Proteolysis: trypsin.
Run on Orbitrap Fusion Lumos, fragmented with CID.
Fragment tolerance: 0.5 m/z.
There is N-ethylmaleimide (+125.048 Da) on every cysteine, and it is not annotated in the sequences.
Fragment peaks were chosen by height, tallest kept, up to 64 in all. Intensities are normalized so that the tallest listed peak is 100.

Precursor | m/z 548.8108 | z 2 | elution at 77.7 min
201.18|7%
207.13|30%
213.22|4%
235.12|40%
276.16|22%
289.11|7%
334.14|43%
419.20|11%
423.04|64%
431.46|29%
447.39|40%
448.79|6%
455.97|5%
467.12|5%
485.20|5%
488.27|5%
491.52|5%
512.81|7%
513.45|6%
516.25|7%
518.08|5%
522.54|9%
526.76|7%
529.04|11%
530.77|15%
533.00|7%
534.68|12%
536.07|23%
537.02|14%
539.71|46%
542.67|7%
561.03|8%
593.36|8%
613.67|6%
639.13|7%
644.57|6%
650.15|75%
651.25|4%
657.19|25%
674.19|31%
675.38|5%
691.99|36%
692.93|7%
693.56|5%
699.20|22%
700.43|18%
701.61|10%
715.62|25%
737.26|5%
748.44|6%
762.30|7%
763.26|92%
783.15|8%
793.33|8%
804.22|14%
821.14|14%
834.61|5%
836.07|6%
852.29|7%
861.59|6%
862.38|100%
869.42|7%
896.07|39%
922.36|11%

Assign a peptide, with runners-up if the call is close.
1. AYVLNIFTR: almost certain, 99%

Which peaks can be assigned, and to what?
| m/z | ion |
|---|---|
| 862.38 | y7 |
| 763.26 | y6 |
| 650.15 | y5 |
| 423.04 | y3 |
| 539.71 | parent-H2O²⁺ |
| 334.14 | b3 |
| 235.12 | b2 |
| 674.19 | b6 |
| 207.13 | a2 |
| 431.46 | y7²⁺ |
| 657.19 | b6-NH3 |
| 536.07 | y4 |
| 276.16 | y2 |
| 821.14 | b7 |
| 804.22 | b7-NH3 |
| 922.36 | b8 |
| 561.03 | b5 |
| 793.33 | a7 |
| 675.38 | b6 isotope |
| 518.08 | y4-H2O |
| 651.25 | y5 isotope |

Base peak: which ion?
Peak at m/z 862.38, assigned y7: the last 7 residues (VLNIFTR), charge 1+.

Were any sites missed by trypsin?
None present.

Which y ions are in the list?
y2, y3, y4, y5, y6 and y7.

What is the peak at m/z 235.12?
m/z 235.12 is identified as b2, representing the first 2 residues (AY), charge 1+.